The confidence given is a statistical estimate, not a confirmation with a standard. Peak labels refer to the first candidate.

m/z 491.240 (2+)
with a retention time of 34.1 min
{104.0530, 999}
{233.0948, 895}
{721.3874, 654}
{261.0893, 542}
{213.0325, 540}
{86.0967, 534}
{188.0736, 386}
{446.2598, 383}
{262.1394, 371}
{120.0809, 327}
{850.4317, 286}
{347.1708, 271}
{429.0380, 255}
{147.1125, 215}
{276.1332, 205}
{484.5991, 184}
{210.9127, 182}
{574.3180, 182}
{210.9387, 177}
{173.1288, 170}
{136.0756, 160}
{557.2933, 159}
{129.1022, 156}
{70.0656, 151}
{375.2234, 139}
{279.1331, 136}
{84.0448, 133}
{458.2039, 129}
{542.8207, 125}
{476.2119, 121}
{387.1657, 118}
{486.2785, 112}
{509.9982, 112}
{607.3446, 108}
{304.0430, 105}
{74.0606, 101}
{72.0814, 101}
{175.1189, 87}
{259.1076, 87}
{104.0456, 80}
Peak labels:
  147.1125 y1+ +K
  262.1394 y2+ +D
  375.2234 y3+ +I
  446.2598 y4+ +A
  574.3180 y5+ +Q
  721.3874 y6+ +F
  850.4317 y7+ +E
  261.0893 b2+ +ME
  129.1022 y1-H2O+
  557.2933 y5-NH3+
  233.0948 a2+
  276.1332 FQ internal
  347.1708 FQA internal
  476.2119 EFQA internal
  84.0448 E-H2O immonium
  86.0967 L/I immonium
  104.0530 M immonium
  120.0809 F immonium
Peptide call: MEFQAIDK 99%
Formula: C43H68N10O14S
Backbone bonds with an ion: 7 of 7
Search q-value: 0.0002
Source protein: Calcium-binding protein TgpCaBP (TGRH88_074190, A0A7J6K452)
Precursor neutral mass: 980.465 Da

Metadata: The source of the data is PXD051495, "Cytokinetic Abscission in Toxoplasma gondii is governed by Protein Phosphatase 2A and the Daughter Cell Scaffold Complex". Sample origin: Toxoplasma gondii. The proteins underwent trypsin digestion. For these measurements the instrument was Q Exactive HF.